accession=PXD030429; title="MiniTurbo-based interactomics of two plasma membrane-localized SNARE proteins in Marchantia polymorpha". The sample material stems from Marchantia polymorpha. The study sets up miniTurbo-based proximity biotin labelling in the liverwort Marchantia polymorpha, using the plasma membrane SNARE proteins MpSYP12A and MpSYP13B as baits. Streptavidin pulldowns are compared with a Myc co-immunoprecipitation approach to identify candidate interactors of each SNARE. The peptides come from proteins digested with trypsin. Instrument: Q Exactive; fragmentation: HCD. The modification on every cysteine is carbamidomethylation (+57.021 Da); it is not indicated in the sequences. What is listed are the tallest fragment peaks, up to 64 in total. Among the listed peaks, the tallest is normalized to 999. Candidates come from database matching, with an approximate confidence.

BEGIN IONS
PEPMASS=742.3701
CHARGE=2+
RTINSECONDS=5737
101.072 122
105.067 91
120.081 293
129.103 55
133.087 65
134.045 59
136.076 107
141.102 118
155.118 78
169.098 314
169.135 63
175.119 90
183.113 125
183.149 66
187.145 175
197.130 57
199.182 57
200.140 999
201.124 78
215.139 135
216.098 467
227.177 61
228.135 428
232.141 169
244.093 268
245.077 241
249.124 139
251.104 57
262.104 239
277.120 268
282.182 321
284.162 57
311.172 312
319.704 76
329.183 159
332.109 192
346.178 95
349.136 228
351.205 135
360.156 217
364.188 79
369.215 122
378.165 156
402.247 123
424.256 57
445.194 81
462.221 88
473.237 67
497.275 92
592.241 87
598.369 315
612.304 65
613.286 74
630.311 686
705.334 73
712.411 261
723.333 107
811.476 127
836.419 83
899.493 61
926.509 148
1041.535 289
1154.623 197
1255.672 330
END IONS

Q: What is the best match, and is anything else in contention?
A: FETLSYLPALSQD
Probability correct: 99%

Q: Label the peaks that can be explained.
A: 630.31 = y6, 282.18 = LPA internal, 311.17 = LSQ-18 internal, 120.08 = imm(F), 244.09 = y2-18, 277.12 = b2, 245.08 = y2-17, 262.10 = y2, 349.14 = y3, 360.16 = b3-18, 332.11 = y3-17, 329.18 = LSQ internal, 378.17 = b3, 249.12 = a2, 369.22 = PALS internal, 101.07 = imm(Q), 723.33 = b6-18, 136.08 = imm(Y), 346.18 = LSY-18 internal, 497.28 = PALSQ internal, 462.22 = y4, 836.42 = b7-18, 445.19 = y4-17, 364.19 = LSY internal, 613.29 = y6-17, 473.24 = b4-18, 612.30 = y6-18, 134.05 = y1

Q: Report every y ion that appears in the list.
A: y1, y2, y3, y4 and y6.

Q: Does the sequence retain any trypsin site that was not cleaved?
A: Zero missed sites.

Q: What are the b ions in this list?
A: b2 and b3.